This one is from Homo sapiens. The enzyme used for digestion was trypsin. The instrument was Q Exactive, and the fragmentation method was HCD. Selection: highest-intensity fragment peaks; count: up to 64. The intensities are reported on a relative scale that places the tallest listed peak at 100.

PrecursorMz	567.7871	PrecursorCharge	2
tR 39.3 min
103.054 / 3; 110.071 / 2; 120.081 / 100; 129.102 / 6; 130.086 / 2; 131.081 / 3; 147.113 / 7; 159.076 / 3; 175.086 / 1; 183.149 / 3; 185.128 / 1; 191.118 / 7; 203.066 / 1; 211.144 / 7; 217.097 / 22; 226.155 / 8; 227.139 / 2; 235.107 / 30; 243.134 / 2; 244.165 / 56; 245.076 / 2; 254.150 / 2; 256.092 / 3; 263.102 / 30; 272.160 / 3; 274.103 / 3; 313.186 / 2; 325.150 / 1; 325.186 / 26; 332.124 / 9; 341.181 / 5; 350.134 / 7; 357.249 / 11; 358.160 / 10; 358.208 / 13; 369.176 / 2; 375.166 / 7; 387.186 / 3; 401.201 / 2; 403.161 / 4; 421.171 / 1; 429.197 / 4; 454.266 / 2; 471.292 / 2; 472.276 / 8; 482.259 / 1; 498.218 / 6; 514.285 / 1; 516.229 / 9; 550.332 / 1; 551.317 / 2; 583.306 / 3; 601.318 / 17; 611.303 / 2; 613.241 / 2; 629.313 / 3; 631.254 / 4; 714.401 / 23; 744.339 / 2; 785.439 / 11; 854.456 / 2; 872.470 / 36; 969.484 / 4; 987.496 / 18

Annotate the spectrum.
  120.081 imm(F)
  129.102 y1-H2O
  130.086 y1-NH3
  131.081 int SA-CO
  147.113 y1
  159.076 int SA
  183.149 int LP-CO
  185.128 int AL
  203.066 int DS
  211.144 int LP
  226.155 y2-H2O
  227.139 y2-NH3
  235.107 a2
  243.134 int LE
  244.165 y2
  245.076 int ED
  254.150 int SAL-H2O
  256.092 int DSA-H2O
  263.102 b2
  272.160 int SAL
  274.103 int DSA
  332.124 b3-H2O
  350.134 b3
  357.249 y3
  358.160 int LED
  387.186 int DSAL
  401.201 int SALE
  403.161 b4-H2O
  421.171 b4
  429.197 int ALED
  454.266 y4-H2O
  472.276 y4
  583.306 y5-H2O
  601.318 y5
  714.401 y6
  785.439 y7
  854.456 y8-H2O
  872.470 y8
  969.484 y9-H2O
  987.496 y9

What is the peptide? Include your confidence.
#1 FDSALEDLPK (confidence 99%)

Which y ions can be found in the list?
y1, y2, y3, y4, y5, y6, y7, y8 and y9.

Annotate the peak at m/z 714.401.
Peak at m/z 714.401, assigned y6: the last 6 residues (LEDLPK), charge 1+.

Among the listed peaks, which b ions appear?
b2, b3 and b4.